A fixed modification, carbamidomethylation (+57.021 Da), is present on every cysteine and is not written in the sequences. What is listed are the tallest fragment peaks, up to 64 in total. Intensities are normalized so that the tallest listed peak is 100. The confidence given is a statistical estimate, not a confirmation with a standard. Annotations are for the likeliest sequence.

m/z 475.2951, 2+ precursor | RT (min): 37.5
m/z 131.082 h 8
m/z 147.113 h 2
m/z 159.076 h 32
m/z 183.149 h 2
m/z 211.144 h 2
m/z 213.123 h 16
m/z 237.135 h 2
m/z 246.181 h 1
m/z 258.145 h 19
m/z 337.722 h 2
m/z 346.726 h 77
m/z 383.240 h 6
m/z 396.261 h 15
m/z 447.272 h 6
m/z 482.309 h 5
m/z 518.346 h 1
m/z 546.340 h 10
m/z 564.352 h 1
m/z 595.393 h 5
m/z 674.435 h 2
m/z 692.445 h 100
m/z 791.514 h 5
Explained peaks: y1+ 147.113, y2+ 246.181, y3+ 383.240, y4+ 482.309, y5+ 595.393, y6+ 692.445, y6++ 346.726, y7+ 791.514, y7++ 396.261, b2+ 159.076, b3+ 258.145, a2+ 131.082, int PL-CO 183.149, int PL 211.144, int VH 237.135, int PLVH 447.272, int PLVHV 546.340
ID: SAVPLVHVK, 99%
Modified residues: none | Error: -0.0 ppm | Explained intensity: 93% | Residues the ladder does not order: S1-A2

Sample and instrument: Experimental condition: run type: standard. Fragmentation: HCD. The sample consists of synthetic peptides.